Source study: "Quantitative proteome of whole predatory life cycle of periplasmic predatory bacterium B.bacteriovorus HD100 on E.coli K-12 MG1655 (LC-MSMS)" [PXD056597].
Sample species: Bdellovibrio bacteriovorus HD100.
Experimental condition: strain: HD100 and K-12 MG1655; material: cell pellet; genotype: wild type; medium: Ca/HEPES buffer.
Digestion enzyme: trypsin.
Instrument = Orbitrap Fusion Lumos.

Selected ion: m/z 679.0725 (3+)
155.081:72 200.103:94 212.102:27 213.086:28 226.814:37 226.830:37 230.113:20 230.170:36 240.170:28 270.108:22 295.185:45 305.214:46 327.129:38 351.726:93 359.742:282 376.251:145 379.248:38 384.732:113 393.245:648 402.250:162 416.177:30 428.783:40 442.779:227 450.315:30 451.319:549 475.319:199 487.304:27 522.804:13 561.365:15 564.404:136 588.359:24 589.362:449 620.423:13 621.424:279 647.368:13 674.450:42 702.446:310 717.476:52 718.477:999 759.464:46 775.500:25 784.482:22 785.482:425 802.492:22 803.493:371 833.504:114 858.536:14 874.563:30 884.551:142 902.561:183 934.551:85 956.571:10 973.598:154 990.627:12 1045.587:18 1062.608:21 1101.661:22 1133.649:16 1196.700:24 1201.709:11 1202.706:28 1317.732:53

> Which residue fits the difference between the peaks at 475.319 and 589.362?
A gap of 114.043 fits asparagine (N), residue mass 114.043.

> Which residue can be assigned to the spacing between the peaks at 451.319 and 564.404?
Delta = 113.085; match: leucine or isoleucine (L/I) (residue mass 113.084).

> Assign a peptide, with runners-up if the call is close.
1. [TMTpro]-AVNLTVAQTDPGIK[TMTpro] 99%

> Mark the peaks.
- internal-PG, 155.081
- internal-AQ, 200.103
- internal-QT-H2O, 212.102
- internal-DP, 213.086
- internal-QT, 230.113
- internal-DPG, 270.108
- intact tag, 305.214
- y4(2+), 359.742
- b1, 376.251
- internal-AQTD, 416.177
- y1, 451.319
- b2, 475.319
- y7-H2O(2+), 522.804
- a3, 561.365
- y2, 564.404
- b3, 589.362
- y3, 621.424
- a4, 674.450
- b4, 702.446
- y4, 718.477
- a5, 775.500
- b5-H2O, 785.482
- b5, 803.493
- y5, 833.504
- a6, 874.563
- b6-H2O, 884.551
- b6, 902.561
- y6, 934.551
- b7-NH3, 956.571
- b7, 973.598
- y7-NH3, 1045.587
- y7, 1062.608
- b8, 1101.661
- y8, 1133.649
- b9, 1202.706
- b10, 1317.732

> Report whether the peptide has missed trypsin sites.
None.

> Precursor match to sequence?
Calculation gives m/z 679.0730, hence an error of -0.7 ppm.

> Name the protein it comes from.
Elongation factor P (efp, Q6MKB4), residues 128 to 141.